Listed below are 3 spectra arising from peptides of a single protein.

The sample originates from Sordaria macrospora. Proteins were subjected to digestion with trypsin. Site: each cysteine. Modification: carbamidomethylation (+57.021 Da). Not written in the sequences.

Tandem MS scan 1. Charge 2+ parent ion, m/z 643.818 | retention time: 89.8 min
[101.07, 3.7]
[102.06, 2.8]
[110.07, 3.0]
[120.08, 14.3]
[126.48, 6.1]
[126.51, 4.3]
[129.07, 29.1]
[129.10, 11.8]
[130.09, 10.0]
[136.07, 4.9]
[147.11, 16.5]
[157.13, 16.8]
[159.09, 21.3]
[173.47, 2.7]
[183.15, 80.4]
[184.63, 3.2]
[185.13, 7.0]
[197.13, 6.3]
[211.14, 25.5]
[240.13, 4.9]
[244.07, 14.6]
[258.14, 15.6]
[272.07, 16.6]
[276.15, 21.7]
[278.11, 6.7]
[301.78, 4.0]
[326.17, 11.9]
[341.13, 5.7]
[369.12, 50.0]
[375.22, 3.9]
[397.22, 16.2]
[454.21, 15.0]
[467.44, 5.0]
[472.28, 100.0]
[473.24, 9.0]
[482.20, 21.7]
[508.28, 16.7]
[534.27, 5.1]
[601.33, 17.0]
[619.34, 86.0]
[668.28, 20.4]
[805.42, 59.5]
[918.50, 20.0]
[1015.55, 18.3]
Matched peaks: y1 +K = 147.11, y2 +E = 276.15, y3 +V = 375.22, y4 +P = 472.28, y5 +F = 619.34, y6 +W = 805.42, y7 +L = 918.50, y8 +P = 1015.55, y8^2 = 508.28, b2 +[Gln->pyro-Glu]-QC = 272.07, b3 +P = 369.12, b4 +L = 482.20, b5 +W = 668.28, y1-H2O = 129.10, y1-NH3 = 130.09, y2-H2O = 258.14, y5-H2O = 601.33, a2 = 244.07, a3 = 341.13, a4 = 454.21, PL-CO internal = 183.15, PV internal = 197.13, PL internal = 211.14, PVE internal = 326.17, PLW internal = 397.22, FPVE internal = 473.24, immonium Q = 101.07, immonium E = 102.06, immonium F = 120.08, immonium W = 159.09
Assignment: [Gln->pyro-Glu]-QCPLWFPVEK, probability 99%

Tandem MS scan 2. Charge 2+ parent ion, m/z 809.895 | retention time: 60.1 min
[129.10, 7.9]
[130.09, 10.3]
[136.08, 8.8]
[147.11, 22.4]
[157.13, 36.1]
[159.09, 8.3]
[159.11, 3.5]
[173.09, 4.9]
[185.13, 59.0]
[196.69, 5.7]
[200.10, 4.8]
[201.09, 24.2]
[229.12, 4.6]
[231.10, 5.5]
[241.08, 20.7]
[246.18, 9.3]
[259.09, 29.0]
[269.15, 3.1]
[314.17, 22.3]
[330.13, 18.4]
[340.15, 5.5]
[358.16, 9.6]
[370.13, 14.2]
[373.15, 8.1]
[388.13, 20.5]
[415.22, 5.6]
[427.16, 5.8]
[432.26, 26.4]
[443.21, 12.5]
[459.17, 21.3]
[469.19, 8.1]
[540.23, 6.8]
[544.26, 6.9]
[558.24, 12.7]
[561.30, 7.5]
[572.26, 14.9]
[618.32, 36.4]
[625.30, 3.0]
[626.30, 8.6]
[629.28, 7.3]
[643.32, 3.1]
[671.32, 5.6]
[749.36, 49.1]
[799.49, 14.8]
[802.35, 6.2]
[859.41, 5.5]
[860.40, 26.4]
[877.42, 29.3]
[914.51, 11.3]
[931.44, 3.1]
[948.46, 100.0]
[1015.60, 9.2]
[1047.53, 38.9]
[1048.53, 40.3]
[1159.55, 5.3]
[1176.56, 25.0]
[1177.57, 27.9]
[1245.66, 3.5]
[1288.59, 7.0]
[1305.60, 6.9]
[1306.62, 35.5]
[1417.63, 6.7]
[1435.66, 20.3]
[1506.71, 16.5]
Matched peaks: y1 +K = 147.11, y2 +V = 246.18, y3 +W = 432.26, y4 +E = 561.30, y5 +G = 618.32, y6 +M = 749.36, y7 +Q = 877.42, y8 +A = 948.46, y9 +V = 1047.53, y10 +E = 1176.56, b2 +IA = 185.13, b3 +E = 314.17, b4 +E = 443.21, b5 +E = 572.26, b6 +V = 671.32, y1-H2O = 129.10, y1-NH3 = 130.09, y7-H2O = 859.41, y7-NH3 = 860.40, y10-NH3 = 1159.55, y11-NH3 = 1288.59, y12-NH3 = 1417.63, a2 = 157.13, a4 = 415.22, a5 = 544.26, AE-CO internal = 173.09, AQ internal = 200.10, AE internal = 201.09, EV internal = 229.12, EE-CO internal = 231.10, EE-H2O internal = 241.08, EE internal = 259.09, AEE internal = 330.13, EEV-H2O internal = 340.15, EEV internal = 358.16, EEE-H2O internal = 370.13, GEW internal = 373.15, EEE internal = 388.13, AEEE internal = 459.17, immonium W = 159.09, y9 isotope = 1048.53, y10 isotope = 1177.57
Assignment: IAEEEVAQMGEWVK, probability 99%

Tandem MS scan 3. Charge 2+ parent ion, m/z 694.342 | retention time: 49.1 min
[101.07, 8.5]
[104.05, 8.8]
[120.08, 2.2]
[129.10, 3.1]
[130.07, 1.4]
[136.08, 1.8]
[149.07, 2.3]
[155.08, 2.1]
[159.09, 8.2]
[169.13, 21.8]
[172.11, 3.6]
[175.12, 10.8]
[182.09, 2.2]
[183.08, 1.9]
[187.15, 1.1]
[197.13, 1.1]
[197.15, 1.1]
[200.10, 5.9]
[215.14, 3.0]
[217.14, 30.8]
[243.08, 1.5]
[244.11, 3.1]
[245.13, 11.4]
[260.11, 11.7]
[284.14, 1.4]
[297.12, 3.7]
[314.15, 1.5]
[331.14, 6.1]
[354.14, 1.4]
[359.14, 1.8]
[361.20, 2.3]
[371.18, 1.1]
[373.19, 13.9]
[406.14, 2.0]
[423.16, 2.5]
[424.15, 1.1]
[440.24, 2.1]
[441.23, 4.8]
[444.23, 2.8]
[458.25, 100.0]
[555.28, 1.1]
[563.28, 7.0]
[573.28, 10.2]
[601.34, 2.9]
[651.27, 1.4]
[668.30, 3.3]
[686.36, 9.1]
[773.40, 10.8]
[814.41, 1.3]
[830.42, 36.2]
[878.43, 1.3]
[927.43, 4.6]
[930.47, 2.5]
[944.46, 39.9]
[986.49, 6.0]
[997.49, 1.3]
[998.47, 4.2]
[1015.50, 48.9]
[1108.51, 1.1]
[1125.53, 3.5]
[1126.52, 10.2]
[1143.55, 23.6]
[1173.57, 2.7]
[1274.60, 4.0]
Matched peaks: y1 +R = 175.12, y2 +W = 361.20, y3 +P = 458.25, y4 +D = 573.28, y5 +L = 686.36, y6 +S = 773.40, y7 +G = 830.42, y8 +N = 944.46, y9 +A = 1015.50, y10 +Q = 1143.55, y11 +M = 1274.60, b2 +IM = 245.13, b3 +Q = 373.19, b4 +A = 444.23, y3-H2O = 440.24, y3-NH3 = 441.23, y8-NH3 = 927.43, y9-H2O = 997.49, y9-NH3 = 998.47, y10-H2O = 1125.53, y10-NH3 = 1126.52, y10-H2O^2 = 563.28, a2 = 217.14, QA-CO internal = 172.11, QA internal = 200.10, MQ internal = 260.11, PW internal = 284.14, QAN internal = 314.15, MQA internal = 331.14, immonium M = 104.05, immonium W = 159.09
Assignment: IMQANGSLDPWR, probability 99%

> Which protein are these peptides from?
Serine peptidase (SMACR_09286, A0A8S8ZHI9).

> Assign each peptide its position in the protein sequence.
QCPLWFPVEK (422-431), IMQANGSLDPWR (463-474), IAEEEVAQMGEWVK (522-535).

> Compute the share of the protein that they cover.
Out of 547 residues, 36; that is 7%.